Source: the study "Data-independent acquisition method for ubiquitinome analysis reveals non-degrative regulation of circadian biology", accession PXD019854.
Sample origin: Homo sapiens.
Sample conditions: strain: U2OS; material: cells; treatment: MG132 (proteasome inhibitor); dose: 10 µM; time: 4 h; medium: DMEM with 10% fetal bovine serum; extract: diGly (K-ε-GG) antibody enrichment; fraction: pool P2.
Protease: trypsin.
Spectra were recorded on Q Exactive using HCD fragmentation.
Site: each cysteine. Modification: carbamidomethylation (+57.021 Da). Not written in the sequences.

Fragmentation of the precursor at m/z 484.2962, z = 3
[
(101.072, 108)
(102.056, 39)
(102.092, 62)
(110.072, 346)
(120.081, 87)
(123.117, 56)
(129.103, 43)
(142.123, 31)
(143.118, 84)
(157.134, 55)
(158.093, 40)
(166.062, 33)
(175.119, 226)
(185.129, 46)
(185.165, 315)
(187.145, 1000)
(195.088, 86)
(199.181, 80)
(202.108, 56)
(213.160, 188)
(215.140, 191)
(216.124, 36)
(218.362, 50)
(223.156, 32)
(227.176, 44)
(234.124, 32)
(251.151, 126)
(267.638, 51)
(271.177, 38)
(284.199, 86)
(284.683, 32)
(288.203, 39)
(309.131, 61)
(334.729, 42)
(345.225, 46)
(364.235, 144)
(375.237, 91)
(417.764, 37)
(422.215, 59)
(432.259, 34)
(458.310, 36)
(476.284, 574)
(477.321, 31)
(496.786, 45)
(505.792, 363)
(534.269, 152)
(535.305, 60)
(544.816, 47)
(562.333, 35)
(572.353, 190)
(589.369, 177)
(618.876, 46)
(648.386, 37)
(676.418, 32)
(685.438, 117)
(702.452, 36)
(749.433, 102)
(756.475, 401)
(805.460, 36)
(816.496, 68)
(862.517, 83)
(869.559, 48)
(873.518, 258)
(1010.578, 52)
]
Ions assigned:
m/z 175.119: y1
m/z 288.203: y2
m/z 375.237: y3
m/z 476.284: y4
m/z 589.369: y5
m/z 702.452: y6
m/z 816.496: y7
m/z 873.518: y8
m/z 1010.578: y9
m/z 505.792: y9++
m/z 562.333: y10++
m/z 618.876: y11++
m/z 215.140: b2
m/z 749.433: b7
m/z 862.517: b8
m/z 158.093: y1-NH3
m/z 271.177: y2-NH3
m/z 496.786: y9-H2O++
m/z 187.145: a2
m/z 195.088: HG internal
m/z 199.181: LL-CO internal
m/z 223.156: LH-CO internal
m/z 227.176: LL internal
m/z 251.151: LH internal
m/z 309.131: HGN internal
m/z 364.235: LLH internal
m/z 422.215: LHGN internal
m/z 477.321: LLLH internal
m/z 110.072: immonium H
Leading candidate: TLLLHGNIITSLR
Probability: 99%
Modified residues: none; Molecular formula: C65H115N19O18; Theoretical neutral mass: 1449.8667 Da; Intensity explained: 61%; Species: Homo sapiens